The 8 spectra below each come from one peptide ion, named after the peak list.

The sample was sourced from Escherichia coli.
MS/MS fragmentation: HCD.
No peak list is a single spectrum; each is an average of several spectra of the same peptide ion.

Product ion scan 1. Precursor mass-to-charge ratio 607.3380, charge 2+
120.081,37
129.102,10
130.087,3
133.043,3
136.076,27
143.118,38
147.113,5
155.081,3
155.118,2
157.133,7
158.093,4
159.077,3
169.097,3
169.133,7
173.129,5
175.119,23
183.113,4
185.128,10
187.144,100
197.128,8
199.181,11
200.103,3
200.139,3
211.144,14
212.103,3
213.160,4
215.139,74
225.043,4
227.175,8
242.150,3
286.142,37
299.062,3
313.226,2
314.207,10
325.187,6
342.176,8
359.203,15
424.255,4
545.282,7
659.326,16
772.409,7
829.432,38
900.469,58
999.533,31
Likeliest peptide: TLVAGINWPSR
Probability correct: 99%
Monoisotopic mass: 1212.6615 Da
Ion assignments:
120.081,37 ?
129.102,10 ?
130.087,3 ?
133.043,3 ?
136.076,27 ?
143.118,38 ?
147.113,5 ?
155.081,3 ?
155.118,2 ?
157.133,7 ?
158.093,4 y(1)-NH3
159.077,3 ?
169.097,3 ?
169.133,7 ?
173.129,5 ?
175.119,23 y(1)
183.113,4 ?
185.128,10 ?
187.144,100 a(2)
197.128,8 b(2)-H2O
199.181,11 ?
200.103,3 ?
200.139,3 ?
211.144,14 ?
212.103,3 ?
213.160,4 internal-LV
215.139,74 b(2)
225.043,4 ?
227.175,8 ?
242.150,3 internal-AGI
286.142,37 ?
299.062,3 ?
313.226,2 ?
314.207,10 b(3)
325.187,6 ?
342.176,8 y(3)-NH3
359.203,15 y(3)
424.255,4 b(5)-H2O
545.282,7 y(4)
659.326,16 y(5)
772.409,7 y(6)
829.432,38 y(7)
900.469,58 y(8)
999.533,31 y(9)

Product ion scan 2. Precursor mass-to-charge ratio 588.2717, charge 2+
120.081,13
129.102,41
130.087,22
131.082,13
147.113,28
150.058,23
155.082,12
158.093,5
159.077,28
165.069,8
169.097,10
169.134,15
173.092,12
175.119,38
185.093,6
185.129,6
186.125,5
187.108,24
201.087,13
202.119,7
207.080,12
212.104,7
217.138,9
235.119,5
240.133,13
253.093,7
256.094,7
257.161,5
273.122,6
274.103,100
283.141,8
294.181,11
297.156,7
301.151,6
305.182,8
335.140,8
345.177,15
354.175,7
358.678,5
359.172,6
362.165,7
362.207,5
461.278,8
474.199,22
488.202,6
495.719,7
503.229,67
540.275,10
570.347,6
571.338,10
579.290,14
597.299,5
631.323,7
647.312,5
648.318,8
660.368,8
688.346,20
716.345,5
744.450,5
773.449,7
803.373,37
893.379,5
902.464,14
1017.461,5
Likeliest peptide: TGDVDGKPAAGGM
Probability correct: 99%
Monoisotopic mass: 1174.5288 Da
Ion assignments:
120.081,13 ?
129.102,41 ?
130.087,22 ?
131.082,13 a(2)
147.113,28 ?
150.058,23 y(1)
155.082,12 ?
158.093,5 ?
159.077,28 b(2)
165.069,8 ?
169.097,10 ?
169.134,15 ?
173.092,12 ?
175.119,38 ?
185.093,6 ?
185.129,6 ?
186.125,5 ?
187.108,24 ?
201.087,13 ?
202.119,7 ?
207.080,12 y(2)
212.104,7 ?
217.138,9 ?
235.119,5 ?
240.133,13 internal-PAA
253.093,7 ?
256.094,7 b(3)-H2O
257.161,5 ?
273.122,6 ?
274.103,100 b(3)
283.141,8 ?
294.181,11 ?
297.156,7 internal-PAAG
301.151,6 internal-DGK
305.182,8 ?
335.140,8 y(4)
345.177,15 ?
354.175,7 internal-PAAGG
358.678,5 ?
359.172,6 ?
362.165,7 ?
362.207,5 ?
461.278,8 ?
474.199,22 ?
488.202,6 b(5)
495.719,7 ?
503.229,67 y(6)
540.275,10 ?
570.347,6 ?
571.338,10 ?
579.290,14 ?
597.299,5 ?
631.323,7 y(7)
647.312,5 ?
648.318,8 ?
660.368,8 ?
688.346,20 y(8)
716.345,5 ?
744.450,5 ?
773.449,7 ?
803.373,37 y(9)
893.379,5 ?
902.464,14 ?
1017.461,5 y(11)

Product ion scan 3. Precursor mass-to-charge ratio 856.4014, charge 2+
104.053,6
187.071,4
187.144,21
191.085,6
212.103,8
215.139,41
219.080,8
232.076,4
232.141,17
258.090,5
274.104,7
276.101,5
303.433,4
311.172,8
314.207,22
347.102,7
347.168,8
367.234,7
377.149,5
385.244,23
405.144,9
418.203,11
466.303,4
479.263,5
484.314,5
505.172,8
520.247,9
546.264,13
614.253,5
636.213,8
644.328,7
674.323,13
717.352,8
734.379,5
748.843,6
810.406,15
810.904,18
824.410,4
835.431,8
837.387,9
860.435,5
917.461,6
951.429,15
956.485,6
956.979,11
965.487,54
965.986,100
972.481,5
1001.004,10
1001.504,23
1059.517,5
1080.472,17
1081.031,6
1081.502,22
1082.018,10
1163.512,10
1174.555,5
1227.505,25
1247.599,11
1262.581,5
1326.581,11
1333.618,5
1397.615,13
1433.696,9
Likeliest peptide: TLVAVM[Oxidation]EN[Deamidated]YQQADGR
Probability correct: 99%
Monoisotopic mass: 1710.7883 Da
Ion assignments:
104.053,6 M immonium
187.071,4 ?
187.144,21 a(2)
191.085,6 ?
212.103,8 ?
215.139,41 b(2)
219.080,8 ?
232.076,4 ?
232.141,17 y(2)
258.090,5 ?
274.104,7 ?
276.101,5 ?
303.433,4 ?
311.172,8 ?
314.207,22 b(3)
347.102,7 ?
347.168,8 y(3)
367.234,7 b(4)-H2O
377.149,5 ?
385.244,23 b(4)
405.144,9 ?
418.203,11 y(4)
466.303,4 b(5)-H2O
479.263,5 ?
484.314,5 b(5)
505.172,8 ?
520.247,9 ?
546.264,13 y(5)
614.253,5 ?
636.213,8 ?
644.328,7 ?
674.323,13 y(6)
717.352,8 ?
734.379,5 ?
748.843,6 ?
810.406,15 ?
810.904,18 ?
824.410,4 precursor-CH4SO(2+)
835.431,8 ?
837.387,9 y(7)
860.435,5 ?
917.461,6 ?
951.429,15 ?
956.485,6 ?
956.979,11 ?
965.487,54 ?
965.986,100 ?
972.481,5 ?
1001.004,10 ?
1001.504,23 ?
1059.517,5 ?
1080.472,17 ?
1081.031,6 ?
1081.502,22 ?
1082.018,10 ?
1163.512,10 ?
1174.555,5 ?
1227.505,25 ?
1247.599,11 ?
1262.581,5 ?
1326.581,11 ?
1333.618,5 ?
1397.615,13 ?
1433.696,9 ?

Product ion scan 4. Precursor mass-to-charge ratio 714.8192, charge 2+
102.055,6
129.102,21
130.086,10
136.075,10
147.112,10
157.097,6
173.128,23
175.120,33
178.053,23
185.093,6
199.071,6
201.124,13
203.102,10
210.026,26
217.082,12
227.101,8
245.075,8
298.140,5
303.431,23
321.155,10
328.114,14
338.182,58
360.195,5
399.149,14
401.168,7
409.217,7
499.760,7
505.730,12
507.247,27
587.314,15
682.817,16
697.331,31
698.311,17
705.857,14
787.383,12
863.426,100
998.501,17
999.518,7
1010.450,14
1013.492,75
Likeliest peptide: TTSEM[Oxidation]PVEEAYR
Probability correct: 99%
Monoisotopic mass: 1427.6239 Da
Ion assignments:
102.055,6 E immonium
129.102,21 ?
130.086,10 ?
136.075,10 Y immonium
147.112,10 ?
157.097,6 ?
173.128,23 ?
175.120,33 y(1)
178.053,23 ?
185.093,6 b(2)-H2O
199.071,6 ?
201.124,13 ?
203.102,10 b(2)
210.026,26 ?
217.082,12 ?
227.101,8 ?
245.075,8 ?
298.140,5 ?
303.431,23 ?
321.155,10 y(2)-NH3
328.114,14 ?
338.182,58 y(2)
360.195,5 ?
399.149,14 ?
401.168,7 b(4)-H2O
409.217,7 y(3)
499.760,7 ?
505.730,12 y(8)(2+)
507.247,27 ?
587.314,15 ?
682.817,16 precursor-CH4SO(2+)
697.331,31 ?
698.311,17 ?
705.857,14 ?
787.383,12 ?
863.426,100 y(7)
998.501,17 ?
999.518,7 ?
1010.450,14 y(8)
1013.492,75 ?

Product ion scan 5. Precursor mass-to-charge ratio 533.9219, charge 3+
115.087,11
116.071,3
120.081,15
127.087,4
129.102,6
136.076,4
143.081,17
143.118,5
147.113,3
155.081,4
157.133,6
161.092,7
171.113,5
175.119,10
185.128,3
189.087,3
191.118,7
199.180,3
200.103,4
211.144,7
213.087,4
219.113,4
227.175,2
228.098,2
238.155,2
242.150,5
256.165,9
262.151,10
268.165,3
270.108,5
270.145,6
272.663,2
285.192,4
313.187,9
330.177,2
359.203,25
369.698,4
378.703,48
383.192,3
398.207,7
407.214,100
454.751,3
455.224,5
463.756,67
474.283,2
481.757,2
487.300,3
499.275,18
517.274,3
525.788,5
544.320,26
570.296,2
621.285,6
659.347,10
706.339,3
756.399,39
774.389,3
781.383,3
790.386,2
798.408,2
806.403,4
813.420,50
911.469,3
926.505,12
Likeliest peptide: TSGISQDHANDIWR
Probability correct: 90%
Monoisotopic mass: 1598.7437 Da
Ion assignments:
115.087,11 ?
116.071,3 ?
120.081,15 ?
127.087,4 ?
129.102,6 ?
136.076,4 ?
143.081,17 ?
143.118,5 ?
147.113,3 ?
155.081,4 ?
157.133,6 ?
161.092,7 a(2)
171.113,5 ?
175.119,10 y(1)
185.128,3 ?
189.087,3 b(2)
191.118,7 ?
199.180,3 ?
200.103,4 ?
211.144,7 ?
213.087,4 ?
219.113,4 ?
227.175,2 ?
228.098,2 b(3)-H2O
238.155,2 ?
242.150,5 ?
256.165,9 ?
262.151,10 ?
268.165,3 ?
270.108,5 ?
270.145,6 ?
272.663,2 ?
285.192,4 ?
313.187,9 ?
330.177,2 ?
359.203,25 ?
369.698,4 ?
378.703,48 ?
383.192,3 ?
398.207,7 ?
407.214,100 ?
454.751,3 ?
455.224,5 ?
463.756,67 ?
474.283,2 y(3)
481.757,2 ?
487.300,3 ?
499.275,18 ?
517.274,3 ?
525.788,5 ?
544.320,26 ?
570.296,2 ?
621.285,6 y(10)(2+)
659.347,10 ?
706.339,3 y(12)(2+)
756.399,39 ?
774.389,3 y(6)
781.383,3 ?
790.386,2 ?
798.408,2 ?
806.403,4 ?
813.420,50 ?
911.469,3 ?
926.505,12 ?

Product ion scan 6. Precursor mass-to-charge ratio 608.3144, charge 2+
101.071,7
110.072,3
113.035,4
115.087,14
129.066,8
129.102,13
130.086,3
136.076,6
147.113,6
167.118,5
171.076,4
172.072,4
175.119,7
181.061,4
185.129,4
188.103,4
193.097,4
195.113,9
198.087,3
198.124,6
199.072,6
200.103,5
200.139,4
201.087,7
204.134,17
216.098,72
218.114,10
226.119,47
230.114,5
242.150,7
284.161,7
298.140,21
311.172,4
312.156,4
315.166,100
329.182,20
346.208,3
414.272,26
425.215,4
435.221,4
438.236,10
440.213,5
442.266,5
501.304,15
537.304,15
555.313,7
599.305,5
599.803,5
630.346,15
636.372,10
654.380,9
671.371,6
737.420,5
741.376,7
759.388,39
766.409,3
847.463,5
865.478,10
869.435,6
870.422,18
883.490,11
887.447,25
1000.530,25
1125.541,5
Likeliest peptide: TNLQEESPLGK
Probability correct: 99%
Monoisotopic mass: 1214.6143 Da
Ion assignments:
101.071,7 Q immonium
110.072,3 ?
113.035,4 ?
115.087,14 ?
129.066,8 ?
129.102,13 y(1)-H2O
130.086,3 y(1)-NH3
136.076,6 ?
147.113,6 y(1)
167.118,5 ?
171.076,4 ?
172.072,4 ?
175.119,7 ?
181.061,4 ?
185.129,4 ?
188.103,4 a(2)
193.097,4 ?
195.113,9 ?
198.087,3 b(2)-H2O
198.124,6 ?
199.072,6 b(2)-NH3
200.103,5 ?
200.139,4 ?
201.087,7 ?
204.134,17 y(2)
216.098,72 b(2)
218.114,10 ?
226.119,47 ?
230.114,5 ?
242.150,7 y(5)-H2O(2+)
284.161,7 ?
298.140,21 ?
311.172,4 b(3)-H2O
312.156,4 b(3)-NH3
315.166,100 ?
329.182,20 b(3)
346.208,3 ?
414.272,26 y(4)
425.215,4 ?
435.221,4 y(8)-H2O(2+)
438.236,10 ?
440.213,5 b(4)-NH3
442.266,5 ?
501.304,15 y(5)
537.304,15 ?
555.313,7 ?
599.305,5 precursor-H2O(2+)
599.803,5 precursor-NH3(2+)
630.346,15 y(6)
636.372,10 ?
654.380,9 ?
671.371,6 ?
737.420,5 ?
741.376,7 y(7)-H2O
759.388,39 y(7)
766.409,3 ?
847.463,5 ?
865.478,10 ?
869.435,6 y(8)-H2O
870.422,18 y(8)-NH3
883.490,11 ?
887.447,25 y(8)
1000.530,25 y(9)
1125.541,5 ?

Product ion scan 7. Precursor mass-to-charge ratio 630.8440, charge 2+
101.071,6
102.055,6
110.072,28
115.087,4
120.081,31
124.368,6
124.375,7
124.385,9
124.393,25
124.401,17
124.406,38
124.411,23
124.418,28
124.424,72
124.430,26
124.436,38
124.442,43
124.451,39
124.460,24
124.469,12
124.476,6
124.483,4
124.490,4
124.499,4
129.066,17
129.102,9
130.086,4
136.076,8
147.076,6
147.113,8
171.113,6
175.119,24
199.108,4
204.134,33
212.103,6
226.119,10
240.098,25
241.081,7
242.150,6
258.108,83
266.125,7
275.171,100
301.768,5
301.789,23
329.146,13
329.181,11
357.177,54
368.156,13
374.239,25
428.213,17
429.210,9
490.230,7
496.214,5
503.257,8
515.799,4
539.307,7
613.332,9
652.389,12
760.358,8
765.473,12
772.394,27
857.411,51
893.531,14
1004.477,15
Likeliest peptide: TEHQILHNLR
Probability correct: 90%
Monoisotopic mass: 1259.6735 Da
Ion assignments:
101.071,6 Q immonium
102.055,6 E immonium
110.072,28 H immonium
115.087,4 ?
120.081,31 ?
124.368,6 ?
124.375,7 ?
124.385,9 ?
124.393,25 ?
124.401,17 ?
124.406,38 ?
124.411,23 ?
124.418,28 ?
124.424,72 ?
124.430,26 ?
124.436,38 ?
124.442,43 ?
124.451,39 ?
124.460,24 ?
124.469,12 ?
124.476,6 ?
124.483,4 ?
124.490,4 ?
124.499,4 ?
129.066,17 ?
129.102,9 ?
130.086,4 ?
136.076,8 ?
147.076,6 ?
147.113,8 ?
171.113,6 ?
175.119,24 y(1)
199.108,4 ?
204.134,33 ?
212.103,6 ?
226.119,10 ?
240.098,25 ?
241.081,7 ?
242.150,6 ?
258.108,83 ?
266.125,7 ?
275.171,100 ?
301.768,5 ?
301.789,23 ?
329.146,13 ?
329.181,11 ?
357.177,54 ?
368.156,13 b(3)
374.239,25 ?
428.213,17 ?
429.210,9 ?
490.230,7 ?
496.214,5 b(4)
503.257,8 ?
515.799,4 y(8)(2+)
539.307,7 y(4)
613.332,9 ?
652.389,12 y(5)
760.358,8 ?
765.473,12 y(6)
772.394,27 ?
857.411,51 ?
893.531,14 y(7)
1004.477,15 ?

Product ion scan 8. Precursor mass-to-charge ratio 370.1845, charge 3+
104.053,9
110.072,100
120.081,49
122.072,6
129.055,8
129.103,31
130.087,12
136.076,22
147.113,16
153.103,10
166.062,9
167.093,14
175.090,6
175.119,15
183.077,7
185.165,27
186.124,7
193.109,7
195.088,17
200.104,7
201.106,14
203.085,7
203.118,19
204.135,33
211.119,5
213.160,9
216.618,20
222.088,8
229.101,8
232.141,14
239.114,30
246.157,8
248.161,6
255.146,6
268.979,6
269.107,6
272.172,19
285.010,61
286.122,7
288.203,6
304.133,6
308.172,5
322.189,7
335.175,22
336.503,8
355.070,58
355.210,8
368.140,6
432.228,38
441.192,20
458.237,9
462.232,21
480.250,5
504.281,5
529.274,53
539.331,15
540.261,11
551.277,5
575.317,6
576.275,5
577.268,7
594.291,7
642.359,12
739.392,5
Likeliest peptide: THMAVHPMGK
Probability correct: 99%
Monoisotopic mass: 1107.5318 Da
Ion assignments:
104.053,9 M immonium
110.072,100 H immonium
120.081,49 ?
122.072,6 ?
129.055,8 ?
129.103,31 y(1)-H2O
130.087,12 y(1)-NH3
136.076,22 ?
147.113,16 y(1)
153.103,10 ?
166.062,9 ?
167.093,14 ?
175.090,6 ?
175.119,15 ?
183.077,7 ?
185.165,27 ?
186.124,7 y(2)-H2O
193.109,7 ?
195.088,17 ?
200.104,7 ?
201.106,14 ?
203.085,7 ?
203.118,19 ?
204.135,33 y(2)
211.119,5 a(2)
213.160,9 ?
216.618,20 y(4)(2+)
222.088,8 ?
229.101,8 ?
232.141,14 ?
239.114,30 b(2)
246.157,8 ?
248.161,6 ?
255.146,6 ?
268.979,6 ?
269.107,6 ?
272.172,19 ?
285.010,61 ?
286.122,7 internal-PMG
288.203,6 ?
304.133,6 ?
308.172,5 internal-AVH
322.189,7 ?
335.175,22 y(3)
336.503,8 y(9)(3+)
355.070,58 ?
355.210,8 ?
368.140,6 ?
432.228,38 y(4)
441.192,20 b(4)
458.237,9 ?
462.232,21 ?
480.250,5 ?
504.281,5 ?
529.274,53 ?
539.331,15 ?
540.261,11 b(5)
551.277,5 ?
575.317,6 ?
576.275,5 ?
577.268,7 ?
594.291,7 ?
642.359,12 ?
739.392,5 y(7)